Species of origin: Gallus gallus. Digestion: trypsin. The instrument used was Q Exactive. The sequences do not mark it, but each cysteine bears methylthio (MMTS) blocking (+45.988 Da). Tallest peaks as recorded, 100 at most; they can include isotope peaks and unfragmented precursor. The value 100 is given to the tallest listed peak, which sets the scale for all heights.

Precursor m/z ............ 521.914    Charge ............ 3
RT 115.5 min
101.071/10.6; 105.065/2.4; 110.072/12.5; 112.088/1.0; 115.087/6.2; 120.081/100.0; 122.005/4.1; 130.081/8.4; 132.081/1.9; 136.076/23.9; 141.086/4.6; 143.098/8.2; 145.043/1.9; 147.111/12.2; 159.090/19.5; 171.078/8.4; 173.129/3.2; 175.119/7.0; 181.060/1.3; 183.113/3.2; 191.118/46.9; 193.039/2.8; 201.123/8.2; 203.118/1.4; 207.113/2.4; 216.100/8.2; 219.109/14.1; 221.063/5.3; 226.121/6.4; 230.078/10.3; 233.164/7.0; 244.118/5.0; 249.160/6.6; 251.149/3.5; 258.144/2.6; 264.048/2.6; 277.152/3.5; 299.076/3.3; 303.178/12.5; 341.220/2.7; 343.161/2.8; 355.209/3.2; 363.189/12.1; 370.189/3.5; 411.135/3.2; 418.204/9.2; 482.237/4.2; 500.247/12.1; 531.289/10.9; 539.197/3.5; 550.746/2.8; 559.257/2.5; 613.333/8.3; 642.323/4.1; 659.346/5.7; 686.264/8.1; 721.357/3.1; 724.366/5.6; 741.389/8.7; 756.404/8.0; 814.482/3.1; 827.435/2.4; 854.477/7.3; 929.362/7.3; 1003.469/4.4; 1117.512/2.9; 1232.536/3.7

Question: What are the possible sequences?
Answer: AFLDNCLQLHSEK
Estimated confidence: 99%
Could also be: none found

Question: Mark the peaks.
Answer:
101.071  imm. Q
110.072  imm. H
120.081  imm. F
147.111  y1
191.118  a2
219.109  b2
230.078  DN internal
251.149  LH internal
258.144  y2-H2O
264.048  NC internal
343.161  LDN internal
363.189  y3
482.237  y4-H2O
500.247  y4
550.746  y9-NH3^2
559.257  y9^2
613.333  y5
724.366  y6-NH3
741.389  y6
854.477  y7
1003.469  y8
1117.512  y9
1232.536  y10

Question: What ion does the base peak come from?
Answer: The signal at m/z 120.081 is annotated imm. F: the immonium ion of phenylalanine.

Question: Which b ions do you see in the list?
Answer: b2.

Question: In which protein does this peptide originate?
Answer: Long-chain specific acyl-CoA dehydrogenase, mitochondrial (RCJMB04_19o8, Q5ZJ93), residues 347 to 359 (shared; other genes: 1).